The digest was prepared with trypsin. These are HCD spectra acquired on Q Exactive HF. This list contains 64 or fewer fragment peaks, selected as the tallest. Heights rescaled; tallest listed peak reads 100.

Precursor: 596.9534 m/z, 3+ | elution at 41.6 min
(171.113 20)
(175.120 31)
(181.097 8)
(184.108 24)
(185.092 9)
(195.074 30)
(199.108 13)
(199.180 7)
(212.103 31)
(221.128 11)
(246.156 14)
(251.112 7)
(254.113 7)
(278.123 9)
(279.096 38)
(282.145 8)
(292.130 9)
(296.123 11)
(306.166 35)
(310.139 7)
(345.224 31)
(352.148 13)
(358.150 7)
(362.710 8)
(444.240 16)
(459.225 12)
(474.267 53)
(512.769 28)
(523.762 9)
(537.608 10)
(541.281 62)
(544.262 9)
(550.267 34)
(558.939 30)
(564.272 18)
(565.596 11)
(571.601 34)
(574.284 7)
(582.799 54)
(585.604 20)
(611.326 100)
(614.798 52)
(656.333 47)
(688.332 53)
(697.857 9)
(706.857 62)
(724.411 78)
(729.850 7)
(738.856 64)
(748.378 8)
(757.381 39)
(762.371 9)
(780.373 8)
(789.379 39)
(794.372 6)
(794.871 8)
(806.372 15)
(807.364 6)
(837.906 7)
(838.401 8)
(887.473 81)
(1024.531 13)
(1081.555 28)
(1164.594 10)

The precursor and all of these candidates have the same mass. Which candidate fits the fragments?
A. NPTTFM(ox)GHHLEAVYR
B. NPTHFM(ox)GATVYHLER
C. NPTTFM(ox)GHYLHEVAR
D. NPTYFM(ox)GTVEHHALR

C fits best. Tally of matched b and y ions: 13 for A, 5 for B, 20 for C and 5 for D.

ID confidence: secure
Peak assignments: internal-VA 171.11, y(1) 175.12, internal-PT-H2O 181.10, a(2) 184.11, b(2)-NH3 195.07, internal-PT 199.11, b(2) 212.10, y(2) 246.16, b(3)-NH3 296.12, y(5)(2+) 306.17, y(3) 345.22, internal-GHY 358.15, y(6)(2+) 362.71, y(7)(2+) 444.24, y(4) 474.27, y(8)(2+) 512.77, y(9)(2+) 541.28, y(14)(3+) 558.94, y(10)-CH4SO(2+) 582.80, y(5) 611.33, y(10)(2+) 614.80, y(11)-CH4SO(2+) 656.33, y(11)(2+) 688.33, y(12)-CH4SO(2+) 706.86, y(6) 724.41, y(12)-H2O(2+) 729.85, y(12)(2+) 738.86, y(13)-CH4SO(2+) 757.38, y(13)-H2O(2+) 780.37, y(13)(2+) 789.38, y(14)(2+) 837.91, y(14)(2+)+i 838.40, y(7) 887.47, y(8) 1024.53, y(9) 1081.56, y(10)-CH4SO 1164.59